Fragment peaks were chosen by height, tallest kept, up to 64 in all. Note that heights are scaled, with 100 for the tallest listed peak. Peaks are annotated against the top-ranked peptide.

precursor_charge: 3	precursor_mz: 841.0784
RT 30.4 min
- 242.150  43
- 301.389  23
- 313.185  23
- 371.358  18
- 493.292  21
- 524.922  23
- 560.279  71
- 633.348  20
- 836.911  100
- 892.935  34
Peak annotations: 560.279 = y5 | 836.911 = y17 2+ | 242.150 = b2 | 313.185 = b3
Best hit: LQAFM[Oxidation]NQPAGGNADTSTLKPSNSR 60%
Neutral mass: 2520.213 Da

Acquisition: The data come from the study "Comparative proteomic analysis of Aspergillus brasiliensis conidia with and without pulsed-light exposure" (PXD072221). The specimen is from Aspergillus brasiliensis CBS 101740. Sample details: strain: CBS 101740; material: conidia; treatment: untreated control; dose: 0 J/cm2. Digested with trypsin. MS/MS acquired on Q Exactive HF.